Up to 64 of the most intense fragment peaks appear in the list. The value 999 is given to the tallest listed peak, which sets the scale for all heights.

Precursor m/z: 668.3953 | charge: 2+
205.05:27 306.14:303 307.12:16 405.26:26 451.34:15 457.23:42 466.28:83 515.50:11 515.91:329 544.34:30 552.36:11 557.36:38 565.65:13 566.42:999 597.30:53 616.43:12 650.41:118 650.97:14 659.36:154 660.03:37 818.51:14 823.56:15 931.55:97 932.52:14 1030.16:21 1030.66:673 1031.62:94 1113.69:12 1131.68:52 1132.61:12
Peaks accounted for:
m/z 205.05: y1 +W
m/z 306.14: y2 +T
m/z 405.26: y3 +V
m/z 616.43: b3 +[+304.2071]-LVV
m/z 818.51: b5 +DS
m/z 931.55: b6 +L
m/z 1030.66: b7 +V
m/z 1131.68: b8 +T
m/z 1113.69: b8-H2O
m/z 659.36: parent-H2O²⁺
m/z 932.52: b6 isotope
m/z 1031.62: b7 isotope
m/z 1132.61: b8 isotope
Best match: [+304.2071]-LVVDSLVTW 0.99
Chemical formula: C57[13C]7H103N11[15N]2O17; Precursor mass error: -0.7 ppm; Matched intensity: 45%; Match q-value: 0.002; Protein match: Neopullulanase / Maltodextrin glucosidase (KY5_2221c, A0A291Q692); Protein positions: 491-499; Order not fixed by the main ion series: L1-V3, D4-S5

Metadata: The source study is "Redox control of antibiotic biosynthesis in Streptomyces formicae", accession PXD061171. The sample was prepared from Streptomyces formicae. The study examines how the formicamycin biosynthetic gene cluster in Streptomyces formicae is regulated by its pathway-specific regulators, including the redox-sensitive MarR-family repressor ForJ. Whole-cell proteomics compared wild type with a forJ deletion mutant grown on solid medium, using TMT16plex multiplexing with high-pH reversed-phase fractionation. Experimental condition: material: whole-cell biomass; medium: SFM agar; time: 5 days growth. Digestion was done with trypsin. MS2 spectra: CID, acquired on Orbitrap Eclipse. Fragments were measured at unit resolution, so match them within 0.5 m/z.